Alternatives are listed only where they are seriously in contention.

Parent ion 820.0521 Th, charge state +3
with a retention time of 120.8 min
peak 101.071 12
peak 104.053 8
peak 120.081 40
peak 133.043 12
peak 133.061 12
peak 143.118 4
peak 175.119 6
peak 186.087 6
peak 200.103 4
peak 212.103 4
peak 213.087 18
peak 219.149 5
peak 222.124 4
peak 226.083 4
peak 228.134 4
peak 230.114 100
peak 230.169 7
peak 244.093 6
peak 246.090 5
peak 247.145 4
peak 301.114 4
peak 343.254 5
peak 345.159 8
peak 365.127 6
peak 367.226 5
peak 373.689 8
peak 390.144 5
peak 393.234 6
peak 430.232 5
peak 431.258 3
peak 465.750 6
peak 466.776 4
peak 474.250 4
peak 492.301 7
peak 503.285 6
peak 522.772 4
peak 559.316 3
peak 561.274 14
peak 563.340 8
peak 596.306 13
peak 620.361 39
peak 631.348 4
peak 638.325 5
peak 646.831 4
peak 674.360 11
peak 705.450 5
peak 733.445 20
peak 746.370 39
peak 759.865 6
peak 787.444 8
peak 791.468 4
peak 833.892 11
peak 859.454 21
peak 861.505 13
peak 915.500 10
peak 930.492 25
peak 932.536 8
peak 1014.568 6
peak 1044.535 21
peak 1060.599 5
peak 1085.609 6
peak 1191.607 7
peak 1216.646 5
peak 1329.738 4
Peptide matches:
  [+229.1629]-LC[+57.0215]QDLANFTENMVVFGC[+57.0215]PN	high, 99%
Formula: C103[13C]4H165N26[15N]O33S3
Theoretical neutral mass: 2457.1330 Da
Precursor error: +0.6 ppm
Bond coverage: 11 of 18
Protein match: Complement C3 (C3, A0ABI8ASK7)
Taxon: Felis catus
Neutral mass: 2457.134 Da
Stretches of unproven order: T9-G16
What each peak is:
imm. Q	101.071
imm. M	104.053
imm. F	120.081
imm. C(cam)	133.043
y(1)	133.061
internal AN	186.087
y(2)-H2O	212.103
y(2)-NH3	213.087
internal VF-CO	219.149
y(2)	230.114
tag ion	230.169
internal QD	244.093
internal NM	246.090
internal VF	247.145
b(1)	343.254
internal NMV	345.159
internal FGC[+57.0215]	365.127
y(3)	390.144
b(2)	503.285
b(3)	631.348
b(4)	746.370
b(5)	859.454
b(6)	930.492
b(7)	1044.535
b(8)	1191.607

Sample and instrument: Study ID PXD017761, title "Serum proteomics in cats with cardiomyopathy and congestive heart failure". The sample was prepared from Felis catus. The study looks for serum protein biomarkers of feline primary cardiomyopathy with congestive heart failure. Serum from cats with cardiomyopathy and congestive heart failure, cats with asymptomatic cardiomyopathy and healthy cats was compared by TMT-based quantitative proteomics. Each run is a TMT sixplex pool of five samples plus a pooled internal standard. Recorded for this sample: material: serum. Proteolysis was carried out with trypsin. The instrument was Q Exactive.